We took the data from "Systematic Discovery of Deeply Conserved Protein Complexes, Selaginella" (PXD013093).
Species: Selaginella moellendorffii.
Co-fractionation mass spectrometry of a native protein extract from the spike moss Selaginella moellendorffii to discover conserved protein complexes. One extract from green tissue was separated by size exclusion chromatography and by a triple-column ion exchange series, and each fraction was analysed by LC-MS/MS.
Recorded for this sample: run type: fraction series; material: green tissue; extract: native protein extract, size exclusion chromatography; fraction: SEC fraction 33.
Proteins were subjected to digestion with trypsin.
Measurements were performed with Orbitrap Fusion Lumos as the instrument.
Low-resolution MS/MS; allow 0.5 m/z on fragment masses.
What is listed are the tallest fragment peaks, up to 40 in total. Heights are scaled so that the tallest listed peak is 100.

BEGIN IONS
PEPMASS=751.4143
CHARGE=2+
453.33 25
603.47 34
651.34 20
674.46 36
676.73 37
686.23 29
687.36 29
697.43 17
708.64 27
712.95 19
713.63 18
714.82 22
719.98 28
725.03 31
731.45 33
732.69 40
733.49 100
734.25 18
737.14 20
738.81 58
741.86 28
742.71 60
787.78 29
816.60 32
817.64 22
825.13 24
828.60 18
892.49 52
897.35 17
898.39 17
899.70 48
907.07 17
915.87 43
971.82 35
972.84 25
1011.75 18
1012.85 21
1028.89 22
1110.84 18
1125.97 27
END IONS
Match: ISDSALVAAALLSDR (99%)
Modifications: none
Molecular formula: C64H112N18O23
Error: -0.5 ppm
Matched intensity: 30%
Annotation:
- prec-H2O++, 742.71
- b10+, 899.70
- y9+, 915.87
- y6+, 674.46
- y5+, 603.47
- y8+, 816.60
- b12+, 1125.97
- y10+, 1028.89
- b11+, 1012.85
- y10-NH3+, 1011.75
- b9+, 828.60